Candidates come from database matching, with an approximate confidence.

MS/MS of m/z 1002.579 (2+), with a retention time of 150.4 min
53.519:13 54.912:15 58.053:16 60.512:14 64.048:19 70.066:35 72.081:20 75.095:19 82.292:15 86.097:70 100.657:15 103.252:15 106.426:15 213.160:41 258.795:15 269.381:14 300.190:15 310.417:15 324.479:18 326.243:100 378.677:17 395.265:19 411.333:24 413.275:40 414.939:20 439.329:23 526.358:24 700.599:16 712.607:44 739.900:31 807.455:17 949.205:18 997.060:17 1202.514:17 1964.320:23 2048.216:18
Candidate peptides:
1. IVLISPPPIIEAAWIESR	0.60
Annotation: 326.243 b3, 86.097 immonium L/I, 213.160 b2, 413.275 internal VLIS, 70.066 immonium P, 739.900 y13++, 411.333 a4, 526.358 b5, 439.329 b4, 72.081 immonium V

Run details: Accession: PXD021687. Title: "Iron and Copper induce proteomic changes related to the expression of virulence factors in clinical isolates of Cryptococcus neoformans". The sample was obtained from Cryptococcus neoformans VNI. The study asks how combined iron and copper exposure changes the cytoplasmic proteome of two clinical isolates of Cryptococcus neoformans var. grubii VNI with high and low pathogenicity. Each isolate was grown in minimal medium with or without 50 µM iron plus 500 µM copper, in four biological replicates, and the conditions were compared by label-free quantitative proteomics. Sample conditions: strain: clinical isolate 2807 (VNI); material: cytoplasmic protein extract of yeast cells; medium: minimal medium. Digestion of the proteins employed trypsin. Data acquired on Q Exactive HF.